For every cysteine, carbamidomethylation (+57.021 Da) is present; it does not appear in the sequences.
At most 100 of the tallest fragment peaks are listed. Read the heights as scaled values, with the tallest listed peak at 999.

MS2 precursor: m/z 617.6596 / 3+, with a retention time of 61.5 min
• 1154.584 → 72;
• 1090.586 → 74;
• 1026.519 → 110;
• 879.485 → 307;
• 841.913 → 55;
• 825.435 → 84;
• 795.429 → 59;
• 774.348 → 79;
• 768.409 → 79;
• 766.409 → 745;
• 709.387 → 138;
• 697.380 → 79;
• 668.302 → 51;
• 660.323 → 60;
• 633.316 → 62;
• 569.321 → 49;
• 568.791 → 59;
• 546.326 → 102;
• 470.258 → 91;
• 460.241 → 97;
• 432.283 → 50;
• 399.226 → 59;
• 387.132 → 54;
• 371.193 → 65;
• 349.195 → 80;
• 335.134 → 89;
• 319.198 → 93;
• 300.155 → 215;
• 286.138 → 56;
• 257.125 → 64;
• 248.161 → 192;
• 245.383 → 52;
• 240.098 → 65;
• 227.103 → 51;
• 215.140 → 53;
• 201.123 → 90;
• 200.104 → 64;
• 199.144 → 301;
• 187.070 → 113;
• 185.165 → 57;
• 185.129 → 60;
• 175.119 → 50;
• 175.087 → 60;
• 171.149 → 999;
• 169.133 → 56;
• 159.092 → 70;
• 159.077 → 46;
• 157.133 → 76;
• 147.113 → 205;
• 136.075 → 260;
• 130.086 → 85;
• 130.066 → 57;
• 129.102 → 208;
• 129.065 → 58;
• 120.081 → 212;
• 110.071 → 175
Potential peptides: {"VVGELAQQM[+15.9949]IGYNLATK": "99%"}
Formula: C81H135N21O26S; Backbone bonds with an ion: 12 of 16; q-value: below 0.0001; Protein match: Succinate--CoA ligase [GDP-forming] subunit beta, mitochondrial (Suclg2, Q9Z2I8); Protein's organism: Mus musculus
Annotated peaks:
a2+: 171.149
y7+: 766.409
y8+: 879.485
b2+: 199.144
immonium Y: 136.075
int GEL: 300.155
y1-H2O+: 129.102
y1+: 147.113
y2+: 248.161
y6+: 709.387
int GE: 187.070
y9+: 1026.519
y5+: 546.326
y3+: 319.198
int GYN: 335.134
y1-NH3+: 130.086
b8+: 825.435
b7+: 697.380
int LA-CO: 157.133
y10-CH4SO+: 1090.586
y10+: 1154.584
int GELA: 371.193
int AQ: 200.104
int QQ: 257.125
y11-NH3++: 633.316
int LA: 185.129
int VGEL: 399.226
y10-H2O++: 568.791
int VGE: 286.138
y4+: 432.283
b6+: 569.321
int GE-CO: 159.077

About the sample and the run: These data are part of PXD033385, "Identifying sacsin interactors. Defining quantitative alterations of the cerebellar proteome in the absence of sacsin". The study's record names Homo sapiens and Mus musculus. Sample details: strain: C57BL/6; material: cerebellum; genotype: wild type; extract: whole tissue lysate (8 M urea); method: Orbitrap Exploris 480. Proteins were proteolysed with trypsin. The data were collected using HCD fragmentation.